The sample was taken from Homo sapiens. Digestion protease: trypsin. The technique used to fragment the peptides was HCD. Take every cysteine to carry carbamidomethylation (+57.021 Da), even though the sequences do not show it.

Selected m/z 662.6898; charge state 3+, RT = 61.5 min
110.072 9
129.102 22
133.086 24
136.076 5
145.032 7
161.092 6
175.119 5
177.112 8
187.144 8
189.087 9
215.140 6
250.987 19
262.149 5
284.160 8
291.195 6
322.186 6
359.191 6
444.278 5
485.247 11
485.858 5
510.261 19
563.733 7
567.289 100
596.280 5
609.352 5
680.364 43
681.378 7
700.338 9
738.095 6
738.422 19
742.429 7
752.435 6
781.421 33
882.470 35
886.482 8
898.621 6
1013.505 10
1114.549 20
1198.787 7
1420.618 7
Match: TSLGITSVLTMTTLGTFSR (almost certain, 99%)
Elemental formula: C86H148N22O29S
Calculated mass: 1985.0503 Da
Precursor mass error: -1.4 ppm
Bond coverage: 11 of 18
Residues whose order the peaks leave open: T1-S2, L3-G4, I5-L9, T16-F17
Labelled peaks:
  161.092 a_2
  175.119 y_1
  187.144 internal IT-CO
  189.087 b_2
  215.140 internal IT
  262.149 y_2
  284.160 b_3-H2O
  359.191 b_4
  510.261 y_4
  567.289 y_5
  680.364 y_6
  781.421 y_7
  882.470 y_8
  1013.505 y_9
  1114.549 y_10